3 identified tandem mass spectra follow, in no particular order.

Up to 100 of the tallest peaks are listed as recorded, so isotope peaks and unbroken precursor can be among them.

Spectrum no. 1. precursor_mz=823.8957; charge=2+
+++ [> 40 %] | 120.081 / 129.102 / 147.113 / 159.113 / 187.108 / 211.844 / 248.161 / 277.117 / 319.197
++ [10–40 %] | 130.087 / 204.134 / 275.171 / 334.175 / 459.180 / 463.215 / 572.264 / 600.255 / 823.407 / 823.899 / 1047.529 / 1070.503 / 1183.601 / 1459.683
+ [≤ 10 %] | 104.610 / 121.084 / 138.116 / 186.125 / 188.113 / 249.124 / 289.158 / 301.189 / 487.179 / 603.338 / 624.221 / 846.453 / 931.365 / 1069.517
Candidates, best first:
1. SVFEISDEINGLATK with an aluminium ion in place of three protons (+23.958 Da) (unlocalised): probable, 90%
Annotation: 120.081: immonium F, 121.084: immonium F isotope, 129.102: y1-H2O, 130.087: y1-NH3, 147.113: y1, 159.113: a2, 187.108: b2, 188.113: b2 isotope, 248.161: y2, 301.189: y3-H2O, 319.197: y3, 334.175: b3, 459.180: a4, 487.179: b4, 572.264: a5, 600.255: b5, 603.338: y6, 823.899: p++, 931.365: b8, 1047.529: y10

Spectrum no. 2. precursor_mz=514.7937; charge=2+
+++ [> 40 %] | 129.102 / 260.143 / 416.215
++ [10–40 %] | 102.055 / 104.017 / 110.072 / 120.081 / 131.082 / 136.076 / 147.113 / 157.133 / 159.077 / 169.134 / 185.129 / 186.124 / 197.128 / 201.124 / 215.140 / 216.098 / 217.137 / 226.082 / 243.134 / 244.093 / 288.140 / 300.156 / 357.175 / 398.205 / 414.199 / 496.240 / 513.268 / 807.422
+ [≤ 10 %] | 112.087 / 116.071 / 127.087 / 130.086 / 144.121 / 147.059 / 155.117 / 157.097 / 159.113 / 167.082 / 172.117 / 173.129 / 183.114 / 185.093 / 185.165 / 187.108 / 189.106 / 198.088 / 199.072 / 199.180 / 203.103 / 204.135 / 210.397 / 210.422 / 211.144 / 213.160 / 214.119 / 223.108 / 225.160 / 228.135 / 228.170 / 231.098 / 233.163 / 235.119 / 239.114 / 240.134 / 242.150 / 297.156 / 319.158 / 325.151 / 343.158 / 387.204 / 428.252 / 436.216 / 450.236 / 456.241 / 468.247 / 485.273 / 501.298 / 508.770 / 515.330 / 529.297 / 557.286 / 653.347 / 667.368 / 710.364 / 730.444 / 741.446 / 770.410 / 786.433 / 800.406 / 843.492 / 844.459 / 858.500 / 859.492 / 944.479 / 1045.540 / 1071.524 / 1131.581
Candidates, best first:
1. C[+71.0371]IVIIPN[+0.9840]GK: probable, 90%
Annotation: 129.102: y1-H2O, 130.086: y1-NH3, 147.059: a1, 147.113: y1, 186.124: y2-H2O, 187.108: y2-NH3, 204.135: y2, 260.143: a2, 288.140: b2, 319.158: y3, 387.204: b3, 398.205: y4-H2O, 416.215: y4, 529.297: y5, 741.446: y7

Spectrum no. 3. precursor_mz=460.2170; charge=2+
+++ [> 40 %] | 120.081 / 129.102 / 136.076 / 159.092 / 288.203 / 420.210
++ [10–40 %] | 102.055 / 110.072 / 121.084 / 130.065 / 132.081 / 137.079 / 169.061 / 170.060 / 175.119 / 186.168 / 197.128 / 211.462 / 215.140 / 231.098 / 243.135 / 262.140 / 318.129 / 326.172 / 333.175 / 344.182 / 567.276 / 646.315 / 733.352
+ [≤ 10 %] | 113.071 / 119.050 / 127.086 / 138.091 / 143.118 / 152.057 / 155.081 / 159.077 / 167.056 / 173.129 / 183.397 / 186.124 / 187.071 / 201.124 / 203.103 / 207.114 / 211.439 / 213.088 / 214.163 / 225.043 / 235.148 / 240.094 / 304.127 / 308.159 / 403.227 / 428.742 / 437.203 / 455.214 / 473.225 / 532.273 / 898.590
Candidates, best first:
1. WSNEDLR: probable, 90%
Annotation: 102.055: immonium E, 159.092: immonium W, 175.119: y1, 288.203: y2, 403.227: y3, 532.273: y4, 646.315: y5, 733.352: y6

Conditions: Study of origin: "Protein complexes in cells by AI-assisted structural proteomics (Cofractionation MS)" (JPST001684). Source organism: Bacillus subtilis subsp. subtilis str. 168. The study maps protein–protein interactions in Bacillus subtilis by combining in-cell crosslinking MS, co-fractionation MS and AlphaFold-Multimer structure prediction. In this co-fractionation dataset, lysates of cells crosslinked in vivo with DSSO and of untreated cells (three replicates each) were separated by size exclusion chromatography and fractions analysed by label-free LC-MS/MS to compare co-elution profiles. Digest: trypsin. The peptides were measured on Q Exactive.